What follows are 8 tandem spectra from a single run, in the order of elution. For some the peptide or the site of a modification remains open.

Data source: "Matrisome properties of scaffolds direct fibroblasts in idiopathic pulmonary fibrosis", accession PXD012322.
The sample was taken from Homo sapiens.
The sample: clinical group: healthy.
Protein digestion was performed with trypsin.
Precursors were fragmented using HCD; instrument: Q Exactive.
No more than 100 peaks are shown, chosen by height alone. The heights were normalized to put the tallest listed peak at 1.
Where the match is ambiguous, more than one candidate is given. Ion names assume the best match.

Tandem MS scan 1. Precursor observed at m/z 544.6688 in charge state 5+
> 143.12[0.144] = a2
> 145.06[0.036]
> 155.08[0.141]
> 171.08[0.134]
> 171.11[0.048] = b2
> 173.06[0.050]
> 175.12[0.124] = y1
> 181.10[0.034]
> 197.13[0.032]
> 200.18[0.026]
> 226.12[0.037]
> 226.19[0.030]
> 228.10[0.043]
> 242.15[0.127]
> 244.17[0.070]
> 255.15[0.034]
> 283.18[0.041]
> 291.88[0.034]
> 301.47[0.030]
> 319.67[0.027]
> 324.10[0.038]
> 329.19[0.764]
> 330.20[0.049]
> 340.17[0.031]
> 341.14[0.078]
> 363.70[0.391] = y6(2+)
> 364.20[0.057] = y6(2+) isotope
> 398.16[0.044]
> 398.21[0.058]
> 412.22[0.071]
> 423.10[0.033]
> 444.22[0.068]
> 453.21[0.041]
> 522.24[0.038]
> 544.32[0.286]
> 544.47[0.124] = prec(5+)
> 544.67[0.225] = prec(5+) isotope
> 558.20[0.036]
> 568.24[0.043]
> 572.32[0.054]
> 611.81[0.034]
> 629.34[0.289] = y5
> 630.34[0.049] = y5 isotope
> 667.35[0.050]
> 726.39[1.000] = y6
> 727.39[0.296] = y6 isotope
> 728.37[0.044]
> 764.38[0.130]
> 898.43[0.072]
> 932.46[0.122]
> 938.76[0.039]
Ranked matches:
1. LGC(+57.02)LSHKSDSC(+57.02)SDFTAILPDKPNR picked at isotope +1, 60%
Observed mass: 2718.308 Da (M+1 peak)

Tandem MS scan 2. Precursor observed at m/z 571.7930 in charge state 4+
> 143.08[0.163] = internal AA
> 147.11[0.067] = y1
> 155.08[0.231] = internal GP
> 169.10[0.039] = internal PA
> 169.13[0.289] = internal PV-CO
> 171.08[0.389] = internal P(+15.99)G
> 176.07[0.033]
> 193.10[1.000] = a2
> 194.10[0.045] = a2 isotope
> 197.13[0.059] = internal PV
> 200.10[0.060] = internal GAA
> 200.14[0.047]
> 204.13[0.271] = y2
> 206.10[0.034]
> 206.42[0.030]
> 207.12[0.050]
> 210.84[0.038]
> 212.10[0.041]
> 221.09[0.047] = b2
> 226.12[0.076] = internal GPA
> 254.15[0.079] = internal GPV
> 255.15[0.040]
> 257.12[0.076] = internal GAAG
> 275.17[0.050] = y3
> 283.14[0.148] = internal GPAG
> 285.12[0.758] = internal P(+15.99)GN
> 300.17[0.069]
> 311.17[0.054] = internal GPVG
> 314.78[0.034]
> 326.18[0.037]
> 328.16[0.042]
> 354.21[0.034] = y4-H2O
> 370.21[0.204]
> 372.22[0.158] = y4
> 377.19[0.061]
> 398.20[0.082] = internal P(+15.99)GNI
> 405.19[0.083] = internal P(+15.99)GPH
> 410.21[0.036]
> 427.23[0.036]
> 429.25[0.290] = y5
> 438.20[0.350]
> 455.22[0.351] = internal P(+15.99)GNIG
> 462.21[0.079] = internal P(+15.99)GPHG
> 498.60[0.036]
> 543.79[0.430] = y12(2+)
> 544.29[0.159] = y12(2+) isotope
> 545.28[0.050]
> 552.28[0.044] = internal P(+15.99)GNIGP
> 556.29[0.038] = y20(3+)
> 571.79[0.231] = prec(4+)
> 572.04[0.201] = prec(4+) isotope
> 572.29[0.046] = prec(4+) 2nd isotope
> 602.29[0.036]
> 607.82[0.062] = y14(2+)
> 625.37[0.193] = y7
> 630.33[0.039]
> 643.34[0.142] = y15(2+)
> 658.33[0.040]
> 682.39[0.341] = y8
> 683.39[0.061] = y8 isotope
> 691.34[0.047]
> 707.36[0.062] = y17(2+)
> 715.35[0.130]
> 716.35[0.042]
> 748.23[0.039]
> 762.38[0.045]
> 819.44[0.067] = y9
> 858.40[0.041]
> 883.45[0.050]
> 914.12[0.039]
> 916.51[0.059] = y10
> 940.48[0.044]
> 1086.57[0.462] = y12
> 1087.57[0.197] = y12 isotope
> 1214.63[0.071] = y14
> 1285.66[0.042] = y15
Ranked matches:
1. GYP(+15.99)GNIGPVGAAGAP(+15.99)GPHGPVGPAGK, 55%
2. GYPGNIGP(+15.99)VGAAGAP(+15.99)GPHGPVGPAGK, 15%
The peaks do not settle the modification site.
Observed mass: 2283.143 Da

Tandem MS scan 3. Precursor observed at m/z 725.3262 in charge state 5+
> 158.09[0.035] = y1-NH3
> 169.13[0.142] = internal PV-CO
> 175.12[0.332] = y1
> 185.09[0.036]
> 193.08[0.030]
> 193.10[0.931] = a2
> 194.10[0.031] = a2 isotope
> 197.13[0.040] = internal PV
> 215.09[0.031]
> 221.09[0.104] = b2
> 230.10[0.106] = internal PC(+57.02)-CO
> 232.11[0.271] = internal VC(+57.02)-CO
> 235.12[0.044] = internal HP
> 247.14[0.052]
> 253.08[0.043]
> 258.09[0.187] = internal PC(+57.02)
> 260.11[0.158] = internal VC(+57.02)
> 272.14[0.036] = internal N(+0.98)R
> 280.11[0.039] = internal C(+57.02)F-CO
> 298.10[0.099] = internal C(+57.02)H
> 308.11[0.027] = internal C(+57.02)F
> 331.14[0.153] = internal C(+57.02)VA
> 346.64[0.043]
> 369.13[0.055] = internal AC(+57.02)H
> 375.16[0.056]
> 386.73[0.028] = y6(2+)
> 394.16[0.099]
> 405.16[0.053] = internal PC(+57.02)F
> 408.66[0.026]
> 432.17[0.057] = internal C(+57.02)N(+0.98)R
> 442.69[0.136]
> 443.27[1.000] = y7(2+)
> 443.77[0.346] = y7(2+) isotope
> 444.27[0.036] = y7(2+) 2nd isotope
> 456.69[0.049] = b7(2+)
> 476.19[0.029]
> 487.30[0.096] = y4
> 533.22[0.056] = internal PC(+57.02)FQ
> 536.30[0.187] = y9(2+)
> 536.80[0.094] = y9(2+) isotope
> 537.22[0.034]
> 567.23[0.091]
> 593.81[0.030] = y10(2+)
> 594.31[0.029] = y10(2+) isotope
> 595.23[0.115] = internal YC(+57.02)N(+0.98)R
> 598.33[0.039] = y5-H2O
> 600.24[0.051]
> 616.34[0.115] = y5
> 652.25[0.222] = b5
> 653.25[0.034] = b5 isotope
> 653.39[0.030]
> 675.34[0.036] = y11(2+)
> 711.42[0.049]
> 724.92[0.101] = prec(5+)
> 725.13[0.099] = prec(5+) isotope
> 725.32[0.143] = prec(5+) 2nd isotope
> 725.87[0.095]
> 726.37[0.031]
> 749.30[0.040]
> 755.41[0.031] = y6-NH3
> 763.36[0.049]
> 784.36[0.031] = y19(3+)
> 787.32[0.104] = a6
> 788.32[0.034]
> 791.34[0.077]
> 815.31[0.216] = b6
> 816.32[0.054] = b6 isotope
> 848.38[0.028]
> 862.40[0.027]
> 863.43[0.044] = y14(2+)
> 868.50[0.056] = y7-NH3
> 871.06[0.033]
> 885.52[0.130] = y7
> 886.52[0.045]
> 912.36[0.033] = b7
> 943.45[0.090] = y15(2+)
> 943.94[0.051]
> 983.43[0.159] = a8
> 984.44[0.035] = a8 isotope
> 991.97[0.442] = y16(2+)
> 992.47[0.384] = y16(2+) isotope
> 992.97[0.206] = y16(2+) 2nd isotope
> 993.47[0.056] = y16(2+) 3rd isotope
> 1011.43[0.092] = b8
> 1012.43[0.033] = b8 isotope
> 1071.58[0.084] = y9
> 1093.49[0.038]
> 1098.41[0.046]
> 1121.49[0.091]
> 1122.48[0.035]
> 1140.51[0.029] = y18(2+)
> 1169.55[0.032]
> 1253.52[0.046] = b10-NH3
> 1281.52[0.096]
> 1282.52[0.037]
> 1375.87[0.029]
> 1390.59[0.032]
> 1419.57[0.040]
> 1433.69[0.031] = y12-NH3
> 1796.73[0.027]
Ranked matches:
1. GYC(+57.02)N(+0.98)RYPVC(+57.02)VAC(+57.02)HPC(+57.02)FQTYDADLREQALR picked at isotope +2, 90%
Formula: C154H230N46O48S4
Backbone bonds with an ion: 18 of 28
Observed mass: 3621.595 Da (M+2 peak)
Residues whose order the peaks leave open: G1-Y2, C3-R5, C9-V10, C12-H13, F16-T18, A21-D22, Q26-L28

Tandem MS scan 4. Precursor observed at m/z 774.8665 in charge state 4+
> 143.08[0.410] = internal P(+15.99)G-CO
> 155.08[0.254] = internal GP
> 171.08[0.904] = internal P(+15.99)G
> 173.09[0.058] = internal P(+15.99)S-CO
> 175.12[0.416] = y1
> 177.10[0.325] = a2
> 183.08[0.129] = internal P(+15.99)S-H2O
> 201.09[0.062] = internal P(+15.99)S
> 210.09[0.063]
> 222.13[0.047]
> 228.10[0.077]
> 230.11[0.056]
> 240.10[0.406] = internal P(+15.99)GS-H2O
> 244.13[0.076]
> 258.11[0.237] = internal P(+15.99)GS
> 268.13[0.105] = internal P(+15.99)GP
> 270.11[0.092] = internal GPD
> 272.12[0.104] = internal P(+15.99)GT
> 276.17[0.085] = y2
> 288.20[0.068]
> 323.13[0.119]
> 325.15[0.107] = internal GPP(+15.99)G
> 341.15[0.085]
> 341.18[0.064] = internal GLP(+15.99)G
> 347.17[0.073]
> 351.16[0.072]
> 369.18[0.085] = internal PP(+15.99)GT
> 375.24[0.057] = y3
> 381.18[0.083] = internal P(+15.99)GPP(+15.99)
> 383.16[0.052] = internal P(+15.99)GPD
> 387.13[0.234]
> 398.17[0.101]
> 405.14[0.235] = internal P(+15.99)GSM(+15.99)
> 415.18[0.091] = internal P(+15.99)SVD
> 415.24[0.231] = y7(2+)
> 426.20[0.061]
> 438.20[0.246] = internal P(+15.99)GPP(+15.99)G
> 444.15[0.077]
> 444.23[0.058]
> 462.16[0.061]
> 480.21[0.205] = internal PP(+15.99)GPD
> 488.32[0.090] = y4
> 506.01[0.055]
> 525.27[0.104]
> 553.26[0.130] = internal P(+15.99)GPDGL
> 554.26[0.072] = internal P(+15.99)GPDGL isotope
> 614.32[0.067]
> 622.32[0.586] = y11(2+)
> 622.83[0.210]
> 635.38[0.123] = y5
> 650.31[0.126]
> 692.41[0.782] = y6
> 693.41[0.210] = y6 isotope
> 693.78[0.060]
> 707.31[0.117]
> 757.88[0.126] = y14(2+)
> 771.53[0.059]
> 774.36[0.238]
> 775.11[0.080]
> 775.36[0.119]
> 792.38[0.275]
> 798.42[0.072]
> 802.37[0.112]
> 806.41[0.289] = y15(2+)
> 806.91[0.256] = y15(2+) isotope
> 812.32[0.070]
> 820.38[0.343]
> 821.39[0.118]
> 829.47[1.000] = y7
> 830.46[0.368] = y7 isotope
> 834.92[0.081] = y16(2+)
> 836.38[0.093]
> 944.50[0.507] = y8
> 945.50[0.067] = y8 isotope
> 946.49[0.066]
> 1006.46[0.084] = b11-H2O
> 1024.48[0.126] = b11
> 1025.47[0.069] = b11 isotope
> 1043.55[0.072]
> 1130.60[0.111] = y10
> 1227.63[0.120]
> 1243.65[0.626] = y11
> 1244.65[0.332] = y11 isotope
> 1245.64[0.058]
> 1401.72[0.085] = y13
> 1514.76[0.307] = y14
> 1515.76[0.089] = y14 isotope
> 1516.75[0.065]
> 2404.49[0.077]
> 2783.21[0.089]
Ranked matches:
1. GFP(+15.99)GPP(+15.99)GPDGLP(+15.99)GSM(+15.99)GPP(+15.99)GTP(+15.99)SVDHGFLVTR, 60%
Observed mass: 3095.437 Da

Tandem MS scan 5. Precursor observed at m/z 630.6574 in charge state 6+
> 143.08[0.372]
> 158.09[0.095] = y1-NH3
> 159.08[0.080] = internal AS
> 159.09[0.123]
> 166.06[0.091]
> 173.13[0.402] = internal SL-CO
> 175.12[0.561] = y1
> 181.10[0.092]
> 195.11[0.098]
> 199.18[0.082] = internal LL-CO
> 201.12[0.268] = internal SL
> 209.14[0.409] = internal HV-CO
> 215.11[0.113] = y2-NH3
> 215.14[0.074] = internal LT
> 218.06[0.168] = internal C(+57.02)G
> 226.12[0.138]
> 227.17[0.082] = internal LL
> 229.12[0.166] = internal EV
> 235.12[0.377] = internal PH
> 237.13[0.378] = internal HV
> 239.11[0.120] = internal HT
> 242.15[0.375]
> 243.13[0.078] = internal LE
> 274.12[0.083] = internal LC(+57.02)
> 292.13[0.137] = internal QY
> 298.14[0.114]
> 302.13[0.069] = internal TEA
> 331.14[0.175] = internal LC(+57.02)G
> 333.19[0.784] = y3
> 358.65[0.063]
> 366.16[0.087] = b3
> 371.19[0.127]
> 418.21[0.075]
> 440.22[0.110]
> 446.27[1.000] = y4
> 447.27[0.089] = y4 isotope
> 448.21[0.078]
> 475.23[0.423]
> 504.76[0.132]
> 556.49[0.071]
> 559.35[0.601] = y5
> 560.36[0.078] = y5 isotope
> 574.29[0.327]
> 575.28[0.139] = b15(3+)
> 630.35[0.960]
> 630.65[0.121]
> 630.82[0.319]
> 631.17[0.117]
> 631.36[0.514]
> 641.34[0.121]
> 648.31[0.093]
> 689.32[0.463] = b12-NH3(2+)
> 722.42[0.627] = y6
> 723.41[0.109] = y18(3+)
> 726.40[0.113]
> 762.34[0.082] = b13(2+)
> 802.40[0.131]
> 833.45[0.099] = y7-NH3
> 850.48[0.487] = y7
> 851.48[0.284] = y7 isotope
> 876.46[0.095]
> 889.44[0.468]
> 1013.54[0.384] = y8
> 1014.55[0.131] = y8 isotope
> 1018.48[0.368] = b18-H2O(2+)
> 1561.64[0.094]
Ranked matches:
1. MPHVQYIHTEASESLC(+57.02)GLKLEVNKYQYLLTGR picked at isotope +1, 65%
2. MPHVQYIHTEASESLC(+57.02)GLKLEVN(+0.98)KYQYLLTGR, 20%
A deamidated peptide is hard to tell from a heavier isotope of the unmodified one.
Observed mass: 3777.901 Da (M+1 peak)

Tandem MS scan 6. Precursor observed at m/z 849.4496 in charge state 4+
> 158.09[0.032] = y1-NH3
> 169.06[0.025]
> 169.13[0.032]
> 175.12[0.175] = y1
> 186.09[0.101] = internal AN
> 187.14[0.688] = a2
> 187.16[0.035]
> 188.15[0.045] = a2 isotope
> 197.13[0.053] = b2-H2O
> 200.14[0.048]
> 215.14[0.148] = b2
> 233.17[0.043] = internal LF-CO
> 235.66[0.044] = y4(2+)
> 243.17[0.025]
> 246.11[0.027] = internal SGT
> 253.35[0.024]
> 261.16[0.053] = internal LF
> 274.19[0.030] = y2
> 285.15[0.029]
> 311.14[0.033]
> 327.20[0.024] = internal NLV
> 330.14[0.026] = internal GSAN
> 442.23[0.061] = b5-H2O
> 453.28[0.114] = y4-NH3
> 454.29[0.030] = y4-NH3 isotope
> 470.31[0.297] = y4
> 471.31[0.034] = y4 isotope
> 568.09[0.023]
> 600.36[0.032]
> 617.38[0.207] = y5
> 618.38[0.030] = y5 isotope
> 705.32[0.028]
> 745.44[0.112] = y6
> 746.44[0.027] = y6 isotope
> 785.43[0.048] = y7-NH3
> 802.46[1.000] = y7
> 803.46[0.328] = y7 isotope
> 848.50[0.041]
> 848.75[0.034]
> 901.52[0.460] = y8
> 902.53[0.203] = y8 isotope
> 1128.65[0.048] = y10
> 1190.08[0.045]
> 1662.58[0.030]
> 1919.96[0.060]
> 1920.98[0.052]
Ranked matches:
1. TLSGTPEESKRDILFLFDGSANLVGQFPVVR picked at isotope +2, 75%
2. TLSGTPEESKRDILFLFDGSAN(+0.98)LVGQFPVVR picked at isotope +1, 15%
A deamidated peptide is hard to tell from a heavier isotope of the unmodified one.
Observed mass: 3393.769 Da (M+2 peak)

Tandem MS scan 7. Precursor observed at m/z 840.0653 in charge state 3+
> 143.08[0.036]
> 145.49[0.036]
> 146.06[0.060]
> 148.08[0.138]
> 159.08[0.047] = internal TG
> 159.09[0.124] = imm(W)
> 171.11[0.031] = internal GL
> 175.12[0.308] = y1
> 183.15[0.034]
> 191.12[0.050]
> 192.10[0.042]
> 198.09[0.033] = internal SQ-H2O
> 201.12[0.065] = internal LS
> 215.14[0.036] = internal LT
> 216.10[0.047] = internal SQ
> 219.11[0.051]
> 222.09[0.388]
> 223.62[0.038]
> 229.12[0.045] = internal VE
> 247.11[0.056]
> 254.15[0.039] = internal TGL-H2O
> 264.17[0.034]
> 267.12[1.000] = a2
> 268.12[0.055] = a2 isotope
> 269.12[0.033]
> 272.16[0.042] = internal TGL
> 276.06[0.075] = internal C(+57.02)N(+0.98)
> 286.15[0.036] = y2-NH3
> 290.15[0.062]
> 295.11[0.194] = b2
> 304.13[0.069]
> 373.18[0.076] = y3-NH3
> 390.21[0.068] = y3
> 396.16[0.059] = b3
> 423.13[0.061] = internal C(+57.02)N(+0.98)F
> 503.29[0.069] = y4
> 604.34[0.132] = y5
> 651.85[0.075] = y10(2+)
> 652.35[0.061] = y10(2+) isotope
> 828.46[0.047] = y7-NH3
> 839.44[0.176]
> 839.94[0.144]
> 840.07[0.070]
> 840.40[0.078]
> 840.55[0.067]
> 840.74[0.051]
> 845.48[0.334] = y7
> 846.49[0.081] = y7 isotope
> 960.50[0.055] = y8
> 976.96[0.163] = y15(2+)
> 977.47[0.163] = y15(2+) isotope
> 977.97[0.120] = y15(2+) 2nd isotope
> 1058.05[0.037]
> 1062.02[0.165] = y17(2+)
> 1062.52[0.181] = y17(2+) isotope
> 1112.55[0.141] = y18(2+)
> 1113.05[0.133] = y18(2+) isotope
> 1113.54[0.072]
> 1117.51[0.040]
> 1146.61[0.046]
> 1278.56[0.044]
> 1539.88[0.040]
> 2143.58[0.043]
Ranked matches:
1. MYTGLC(+57.02)N(+0.98)FVERWDQLTLSQR, 90%
Formula: C110H168N30O34S2
Precursor error: -1.6 ppm
Backbone bonds with an ion: 10 of 19
Observed mass: 2517.174 Da
Residues whose order the peaks leave open: M1-Y2, G4-L5, C6-E10, R11-W12, Q14-L15, S18-Q19

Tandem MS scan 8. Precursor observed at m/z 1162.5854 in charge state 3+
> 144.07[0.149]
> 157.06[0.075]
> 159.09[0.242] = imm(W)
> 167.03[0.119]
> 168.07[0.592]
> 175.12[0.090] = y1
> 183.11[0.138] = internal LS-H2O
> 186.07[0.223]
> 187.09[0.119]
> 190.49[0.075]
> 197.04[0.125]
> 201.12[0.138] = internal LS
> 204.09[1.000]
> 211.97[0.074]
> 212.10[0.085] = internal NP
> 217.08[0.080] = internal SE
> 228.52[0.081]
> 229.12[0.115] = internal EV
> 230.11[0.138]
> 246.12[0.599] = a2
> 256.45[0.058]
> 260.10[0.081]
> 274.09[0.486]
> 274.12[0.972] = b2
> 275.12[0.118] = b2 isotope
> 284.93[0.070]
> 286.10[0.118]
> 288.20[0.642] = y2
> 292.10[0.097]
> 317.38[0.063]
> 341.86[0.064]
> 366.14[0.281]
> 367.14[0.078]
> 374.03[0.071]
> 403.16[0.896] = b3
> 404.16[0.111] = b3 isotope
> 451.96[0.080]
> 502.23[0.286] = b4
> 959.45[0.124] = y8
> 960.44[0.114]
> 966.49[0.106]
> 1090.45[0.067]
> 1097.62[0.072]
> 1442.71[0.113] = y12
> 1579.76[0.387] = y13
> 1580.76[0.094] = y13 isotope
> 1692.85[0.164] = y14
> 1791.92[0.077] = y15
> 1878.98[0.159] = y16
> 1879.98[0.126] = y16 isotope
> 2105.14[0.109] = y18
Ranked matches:
1. SWEVVEASSEYILLSVLHQLLEGQC(+57.02)NPDLR picked at isotope +1, 90%
Formula: C154H242N40O50S
Backbone bonds with an ion: 12 of 29
Observed mass: 3484.734 Da (M+1 peak)
Residues whose order the peaks leave open: S1-W2, V5-I12, Q19-E22, G23-D28